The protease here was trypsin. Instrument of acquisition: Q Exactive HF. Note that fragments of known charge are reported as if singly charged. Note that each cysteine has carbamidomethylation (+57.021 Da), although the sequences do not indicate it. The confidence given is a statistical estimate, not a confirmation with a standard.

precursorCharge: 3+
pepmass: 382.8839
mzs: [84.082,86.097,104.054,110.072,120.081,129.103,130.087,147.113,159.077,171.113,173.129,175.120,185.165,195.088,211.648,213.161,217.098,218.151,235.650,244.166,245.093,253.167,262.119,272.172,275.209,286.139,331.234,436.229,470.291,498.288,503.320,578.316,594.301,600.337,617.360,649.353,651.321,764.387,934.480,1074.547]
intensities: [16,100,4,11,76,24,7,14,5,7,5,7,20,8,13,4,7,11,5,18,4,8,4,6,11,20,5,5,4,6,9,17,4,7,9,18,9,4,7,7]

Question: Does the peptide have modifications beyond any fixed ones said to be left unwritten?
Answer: Modifications to report: none.

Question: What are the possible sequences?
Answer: VLGDLASTDKK - firm

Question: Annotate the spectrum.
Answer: 84.082 (imm. K-NH3), 86.097 (imm. L/I), 129.103 (y1-H2O), 130.087 (y1-NH3), 147.113 (y1), 185.165 (a2), 213.161 (b2), 275.209 (y2), 286.139 (int(LGD)), 498.288 (b5), 578.316 (y5), 649.353 (y6), 934.480 (y9)